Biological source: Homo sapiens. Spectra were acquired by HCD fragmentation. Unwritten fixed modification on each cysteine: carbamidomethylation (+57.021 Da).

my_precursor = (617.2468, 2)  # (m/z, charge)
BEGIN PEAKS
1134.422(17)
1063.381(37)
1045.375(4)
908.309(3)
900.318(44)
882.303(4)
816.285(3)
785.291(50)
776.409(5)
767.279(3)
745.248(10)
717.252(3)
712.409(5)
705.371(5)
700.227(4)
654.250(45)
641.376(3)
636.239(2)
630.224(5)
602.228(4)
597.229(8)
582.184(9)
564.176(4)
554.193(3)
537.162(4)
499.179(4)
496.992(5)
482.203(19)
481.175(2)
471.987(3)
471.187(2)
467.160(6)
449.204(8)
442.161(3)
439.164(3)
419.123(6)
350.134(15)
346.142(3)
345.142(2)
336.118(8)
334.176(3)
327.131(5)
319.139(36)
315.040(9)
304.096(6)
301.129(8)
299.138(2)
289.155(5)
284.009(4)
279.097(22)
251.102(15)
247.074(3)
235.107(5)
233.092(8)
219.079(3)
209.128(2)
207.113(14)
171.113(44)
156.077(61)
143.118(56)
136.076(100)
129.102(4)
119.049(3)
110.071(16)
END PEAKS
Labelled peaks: 136.076: Imm-Y; 156.077: y1; 143.118: a2; 785.291: y6; 654.250: y5; 171.113: b2; 900.318: y7; 1063.381: y8; 319.139: y2; 279.097: int YD; 482.203: y3; 1134.422: y9; 110.071: Imm-H; 251.102: int YD-CO; 350.134: int AYD; 207.113: int AY-CO; 336.118: int GDY; 301.129: y2-H2O; 597.229: y4; 449.204: b4; 419.123: int DMGD; 304.096: int DMG; 467.160: int YDMG; 235.107: int AY; 327.131: int YY; 882.303: y7-H2O; 1045.375: y8-H2O; 499.179: int GDYY; 247.074: int DM; 219.079: int DM-CO; 334.176: b3; 767.279: y6-H2O; 442.161: int DYY; 636.239: y5-H2O; 299.138: int YY-CO; 481.175: int AYDM
Sequence: VAYDMGDYYH - 99%
Mods: none; Elemental formula: C56H72N12O18S; Calculated monoisotopic mass: 1232.4808 Da; Intensity explained: 85%; Protein: Prolyl 4-hydroxylase subunit alpha-3 (P4HA3, Q7Z4N8); Protein positions: 190-199; Taxon: Homo sapiens; Neutral mass: 1232.479 Da; Order taken from the database: none